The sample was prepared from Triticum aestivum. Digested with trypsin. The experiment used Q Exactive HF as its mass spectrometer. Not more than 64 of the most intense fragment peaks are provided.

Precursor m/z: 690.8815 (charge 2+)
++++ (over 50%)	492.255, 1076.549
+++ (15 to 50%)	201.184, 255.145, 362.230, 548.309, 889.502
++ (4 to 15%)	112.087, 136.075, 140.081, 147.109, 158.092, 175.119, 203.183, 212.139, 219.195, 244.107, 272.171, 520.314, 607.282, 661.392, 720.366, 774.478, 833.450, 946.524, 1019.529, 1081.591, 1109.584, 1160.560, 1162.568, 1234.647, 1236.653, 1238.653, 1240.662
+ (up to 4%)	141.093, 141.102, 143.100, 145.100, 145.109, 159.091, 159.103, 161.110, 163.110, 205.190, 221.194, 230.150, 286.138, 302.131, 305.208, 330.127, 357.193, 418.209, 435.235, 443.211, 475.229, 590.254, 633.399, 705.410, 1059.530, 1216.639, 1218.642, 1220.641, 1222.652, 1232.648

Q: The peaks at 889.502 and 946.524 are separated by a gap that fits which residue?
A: It works out to 57.022, which fits glycine (G) (residue mass 57.021).

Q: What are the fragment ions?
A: 175.119 = y1 +R | 272.171 = y2 +P | 435.235 = y3 +Y | 492.255 = y4 +G | 607.282 = y5 +D | 720.366 = y6 +L | 833.450 = y7 +L | 1019.529 = y8 +W | 362.230 = b1 +(itraq8)-G | 548.309 = b2 +W | 661.392 = b3 +L | 774.478 = b4 +L | 889.502 = b5 +D | 946.524 = b6 +G | 1109.584 = b7 +Y | 158.092 = y1-NH3 | 255.145 = y2-NH3 | 418.209 = y3-NH3 | 475.229 = y4-NH3 | 590.254 = y5-NH3 | 520.314 = a2 | 633.399 = a3 | 1081.591 = a7 | 286.138 = int(LDG) | 112.087 = R-NH3 immonium | 136.075 = Y immonium | 159.091 = W immonium

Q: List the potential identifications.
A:
- (itraq8)-GWLLDGYPR - 99%

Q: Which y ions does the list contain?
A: y1, y2, y3, y4, y5, y6, y7 and y8.

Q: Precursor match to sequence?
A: Taking 690.8825 as the calculated m/z, the error equals -1.4 ppm.